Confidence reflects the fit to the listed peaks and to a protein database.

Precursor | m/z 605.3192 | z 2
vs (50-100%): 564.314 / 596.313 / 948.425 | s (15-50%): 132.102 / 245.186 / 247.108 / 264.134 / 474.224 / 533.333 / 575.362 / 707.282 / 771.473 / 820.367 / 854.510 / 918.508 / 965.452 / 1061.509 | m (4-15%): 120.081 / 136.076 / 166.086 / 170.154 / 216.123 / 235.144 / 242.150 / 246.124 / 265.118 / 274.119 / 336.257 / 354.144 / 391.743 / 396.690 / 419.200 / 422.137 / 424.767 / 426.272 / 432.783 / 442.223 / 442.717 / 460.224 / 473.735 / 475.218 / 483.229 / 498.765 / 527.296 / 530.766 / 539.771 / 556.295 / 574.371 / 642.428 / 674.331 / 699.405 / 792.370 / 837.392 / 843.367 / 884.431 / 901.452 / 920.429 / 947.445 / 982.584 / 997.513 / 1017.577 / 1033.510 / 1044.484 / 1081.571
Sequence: QYM[Oxidation]ERLQLL
How sure: 0.99
Molecular formula: C53H88N14O16S; Calculated monoisotopic mass: 1208.6223 Da; Precursor mass error: +1.2 ppm; Backbone bonds with an ion: 7 of 8; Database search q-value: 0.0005; Protein match: Metaxin-1 (MTX1, Q13505); Taxon: Homo sapiens; Observed mass: 1208.624 Da
Matched peaks:
  132.10 y1
  136.08 immonium Y
  242.15 int. LQ
  245.19 y2
  264.13 a2
  274.12 b2-H2O
  354.14 b5-NH3 2+
  419.20 b6 2+
  422.14 b3-NH3
  474.22 b7-H2O 2+
  483.23 b7 2+
  527.30 int. ERLQ
  530.77 b8-H2O 2+
  539.77 b8 2+
  596.31 precursor-H2O 2+
  642.43 y5
  707.28 b5-NH3
  771.47 y6
  820.37 b6-NH3
  837.39 b6
  854.51 y7-CH4SO
  901.45 b7-CH4SO
  918.51 y7
  947.45 b7-H2O
  948.43 b7-NH3
  965.45 b7
  1017.58 y8-CH4SO
  1061.51 b8-NH3
  1081.57 y8

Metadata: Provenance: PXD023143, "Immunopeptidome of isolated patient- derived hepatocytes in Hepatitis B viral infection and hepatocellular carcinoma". Derived from Homo sapiens. The sample: extract: HLA-I bound peptides (immunoprecipitation). The spectra come from peptides that were not subjected to protease digestion. Acquisition details: instrument Orbitrap Fusion Lumos, fragmentation HCD.